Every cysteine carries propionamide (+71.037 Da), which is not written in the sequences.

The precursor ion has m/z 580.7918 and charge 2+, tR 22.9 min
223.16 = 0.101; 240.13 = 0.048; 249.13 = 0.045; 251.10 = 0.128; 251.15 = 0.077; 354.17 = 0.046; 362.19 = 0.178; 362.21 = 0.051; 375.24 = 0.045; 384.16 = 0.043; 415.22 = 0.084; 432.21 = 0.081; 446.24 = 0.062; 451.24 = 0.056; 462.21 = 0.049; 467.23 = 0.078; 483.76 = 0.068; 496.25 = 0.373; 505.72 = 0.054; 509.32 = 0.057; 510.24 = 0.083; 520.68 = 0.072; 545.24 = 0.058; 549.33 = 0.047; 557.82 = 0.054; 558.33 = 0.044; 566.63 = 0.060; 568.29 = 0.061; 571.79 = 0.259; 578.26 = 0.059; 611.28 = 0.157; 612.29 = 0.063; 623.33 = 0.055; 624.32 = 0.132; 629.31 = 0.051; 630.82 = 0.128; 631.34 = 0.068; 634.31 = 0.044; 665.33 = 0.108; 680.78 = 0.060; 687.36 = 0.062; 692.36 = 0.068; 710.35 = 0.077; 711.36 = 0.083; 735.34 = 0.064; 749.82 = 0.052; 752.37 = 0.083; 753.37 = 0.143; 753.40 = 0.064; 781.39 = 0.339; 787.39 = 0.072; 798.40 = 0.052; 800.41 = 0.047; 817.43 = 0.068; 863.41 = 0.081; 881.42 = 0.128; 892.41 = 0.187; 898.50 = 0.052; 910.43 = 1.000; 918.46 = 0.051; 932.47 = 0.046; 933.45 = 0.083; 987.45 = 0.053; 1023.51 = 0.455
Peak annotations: 496.25 y4+ | 611.28 y5+ | 710.35 y6+ | 781.39 y7+ | 910.43 y8+ | 1023.51 y9+ | 251.15 b2+ | 451.24 b4+ | 665.33 b6+ | 892.41 y8-H2O+ | 362.19 b3-H2O+ | 881.42 b8-H2O+ | 223.16 a2+ | 571.79 precursor-H2O++
Best match: HLQ(deam)AVDYASR
Reliability: 99%
Mods: deamidation on Q3
Elemental formula: C50H77N15O17
Calculated mass: 1159.5622 Da
Precursor error: +5.9 ppm
Share of listed intensity explained: 51%
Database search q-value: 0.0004
Protein: Synaptic vesicle glycoprotein 2A (SV2A, Q7L0J3)
Organism: Homo sapiens
Precursor neutral mass: 1159.569 Da
Order not shown by the fragments: Y7-R10

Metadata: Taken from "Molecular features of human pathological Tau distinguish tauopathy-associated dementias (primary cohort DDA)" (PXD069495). Sample organism: Homo sapiens. Conditions of this sample: material: cerebral cortex; clinical group: chronic traumatic encephalopathy; extract: sarkosyl-insoluble fraction. Protease used: trypsin. Spectrometer: timsTOF Pro.